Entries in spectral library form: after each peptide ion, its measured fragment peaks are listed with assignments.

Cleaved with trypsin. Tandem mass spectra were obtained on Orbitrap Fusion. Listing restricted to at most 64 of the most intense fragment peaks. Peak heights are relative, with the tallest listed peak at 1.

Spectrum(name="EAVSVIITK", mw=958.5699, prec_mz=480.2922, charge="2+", mz=[860.473,830.465,760.489,760.441,759.425,747.397,741.414,660.427,642.416,634.314,630.380,581.328,573.396,535.246,517.296,478.227,474.328,468.246,450.234,443.213,422.239,413.274,404.214,399.259,380.251,369.176,361.244,351.166,338.205,333.177,330.129,326.244,315.166,300.192,282.144,254.150,251.150,248.160,230.150,227.175,215.139,213.159,204.134,201.087,199.180,187.144,187.107,185.164,183.076,173.423,173.092,169.097,159.113,155.081,147.112,144.101,143.118,141.102,136.075,130.086,129.102,120.081,110.071,102.055], rel_int=[0.04,0.10,0.07,0.06,0.22,0.33,0.06,1.00,0.04,0.30,0.19,0.03,0.28,0.42,0.22,0.05,0.52,0.06,0.13,0.07,0.06,0.05,0.17,0.03,0.04,0.13,0.29,0.20,0.03,0.09,0.18,0.11,0.06,0.13,0.12,0.18,0.03,0.35,0.06,0.06,0.05,0.35,0.13,0.51,0.07,0.03,0.16,0.35,0.18,0.03,0.60,0.04,0.13,0.15,0.15,0.03,0.03,0.03,0.06,0.08,0.19,0.08,0.03,0.36], annotation=["","","","","","","","y6","y6-H2O","","","b6-H2O","y5","","","","y4","b5-H2O","","","","int SVII","","int VSVI","y7++","b4-H2O","y3","","","","","int VII","","int SVI","b3-H2O","","","y2","y2-H2O","int II","int IT","int VI","","b2","int II-CO","int IT-CO","int VS","int VI-CO","b2-H2O","","a2","int VS-H2O","int VS-CO","","y1","","","","","y1-NH3","y1-H2O","","","a1"])
Confidence: confident

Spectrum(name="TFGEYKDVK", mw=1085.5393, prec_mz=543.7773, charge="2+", mz=[985.486,958.445,957.427,941.437,940.429,841.368,838.426,823.360,820.411,781.399,758.318,741.317,740.323,708.397,692.320,690.340,664.320,657.333,656.835,652.363,651.829,593.256,576.280,575.246,534.751,534.255,529.761,529.259,527.318,525.746,520.750,508.937,493.252,491.219,489.300,487.743,479.229,465.906,450.221,435.190,419.718,407.190,370.245,361.208,334.140,317.220,306.144,292.165,285.155,249.123,246.181,228.170,221.128,212.139,205.096,195.112,177.102,173.424,159.092,147.112,130.086,130.065,129.102,120.081], rel_int=[0.04,0.02,0.04,0.04,0.03,0.36,0.70,0.07,0.03,0.05,0.02,0.03,0.04,0.02,0.09,0.02,0.02,0.05,0.05,0.11,0.03,0.13,0.03,0.02,0.16,0.10,0.05,0.04,0.02,0.03,0.02,0.02,0.12,0.02,0.03,0.03,0.03,0.03,0.03,0.04,0.09,0.04,0.02,0.06,0.02,0.02,0.05,0.05,0.03,0.20,0.65,0.06,1.00,0.05,0.03,0.06,0.03,0.04,0.03,0.19,0.06,0.02,0.25,0.06], annotation=["y8","","","","b8","b7","y7","b7-H2O","y7-H2O","y6","","","","","","","","","","y5","","","","","","","","","","","","","y8++","","y4","","","","","b4","y7++","a4","","y3","int FGE","","b3","int YK","","b2","y2","y2-H2O","a2","","int FG","","int FG-CO","","","y1","y1-NH3","","y1-H2O","Imm-F"])
Confidence: confident

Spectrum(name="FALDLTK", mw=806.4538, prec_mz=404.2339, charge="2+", mz=[660.392,602.361,589.355,572.394,571.392,504.523,482.358,476.270,458.308,443.254,432.256,361.244,342.204,336.923,333.190,300.156,263.101,248.160,235.106,222.145,219.112,217.133,207.112,199.179,191.117,187.144,185.128,178.086,175.119,173.128,147.112,136.075,130.086,129.102,120.080,116.070,114.555,114.184,102.410,102.055,90.717], rel_int=[0.29,0.11,0.37,0.12,0.09,0.04,0.03,0.10,0.09,0.03,0.08,0.14,0.04,0.03,0.03,0.05,0.08,0.21,0.05,0.03,0.14,0.03,0.15,0.03,0.48,0.03,0.03,0.18,0.05,0.03,0.10,0.14,0.04,0.15,1.00,0.02,0.02,0.02,0.02,0.02,0.02], annotation=["y6","","y5","","","","","y4","","","","y3","int LDL","","","int ALD","","y2","","","b2","","","","a2","","int AL","","","","y1","","y1-NH3","y1-H2O","Imm-F","","","","","",""])
Confidence: confident

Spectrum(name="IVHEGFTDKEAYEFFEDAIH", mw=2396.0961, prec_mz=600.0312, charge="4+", mz=[1303.618,1227.596,1156.568,916.450,899.426,878.401,833.892,824.885,820.397,819.899,813.484,811.384,784.396,769.373,760.357,751.354,746.368,731.336,728.322,713.819,704.308,700.399,695.837,695.317,687.835,683.351,681.839,678.829,670.325,669.822,664.345,654.283,640.281,634.309,621.293,614.305,587.311,584.269,569.779,566.259,547.815,536.286,479.263,463.183,455.226,439.708,395.228,392.144,366.171,350.219,340.198,316.114,293.111,282.145,277.117,269.160,267.149,267.108,254.150,249.123,207.112,185.164,173.451,156.076], rel_int=[0.06,0.15,0.08,0.15,0.16,0.19,0.37,0.07,0.14,0.11,0.30,0.13,0.11,0.06,0.57,0.15,0.21,0.72,0.08,0.08,0.07,0.17,0.34,0.07,0.08,0.21,0.14,0.10,0.08,0.08,0.07,0.07,0.07,0.08,0.10,0.29,0.08,1.00,0.08,0.30,0.51,0.07,0.14,0.13,0.56,0.07,0.09,0.08,0.29,0.18,0.21,0.08,0.08,0.18,0.14,0.22,0.10,0.06,0.20,0.18,0.14,0.09,0.31,0.87], annotation=["","b11","b10","","b8","y7","b14++","b14-H2O++","","","","","b7","","b13++","b13-H2O++","","y6","","","","","b12++","","","b6","","","","","","","y16+++","","","b11++","","y5","b10-H2O++","y5-H2O","","b5","b4","int FEDA","y4","y7++","","int FED","y6++","b3","y3","int EDA","int YE","","int EF","y2","","int HE","","int FT","","a2","","y1"])
Confidence: confident

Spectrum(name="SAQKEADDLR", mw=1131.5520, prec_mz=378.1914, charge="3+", mz=[846.428,718.334,700.324,670.271,669.282,652.258,626.399,609.379,608.387,589.293,580.371,559.235,555.244,554.256,552.361,544.271,526.260,523.268,518.256,505.748,497.356,485.282,480.328,479.236,478.743,470.230,457.240,452.334,440.214,439.229,423.719,415.208,403.229,386.205,384.234,371.239,369.673,369.234,369.177,368.194,367.245,351.166,325.193,311.171,288.203,276.684,271.177,258.145,257.160,253.166,240.134,239.150,222.123,200.103,195.112,183.076,175.119,159.076,158.092,147.113,131.081,130.086,129.102,113.071], rel_int=[0.10,0.43,0.10,0.04,0.11,0.02,0.03,0.06,0.09,0.29,0.05,0.03,0.03,0.03,0.03,0.03,0.02,0.04,0.18,0.05,0.03,0.04,0.14,0.23,0.25,0.06,0.03,0.05,0.05,0.02,0.11,0.03,0.20,0.03,0.02,0.03,0.04,0.05,0.08,0.02,0.05,0.05,0.02,0.03,1.00,0.02,0.04,0.03,0.03,0.03,0.21,0.15,0.06,0.05,0.03,0.04,0.23,0.18,0.04,0.06,0.65,0.06,0.39,0.03], annotation=["y7","y6","y6-H2O","","","","","","","y5","","","","","","b5","b5-H2O","y9++","y4","","","","","y8-NH3++","y8-H2O++","","int AQKE","","","","y7++","y7-NH3++","y3","y3-NH3","","","","","","","","","","","y2","","y2-NH3","int KE","int QK","","int KE-H2O","","","int AQ","","","y1","b2","y1-NH3","","a2","","",""])
Confidence: confident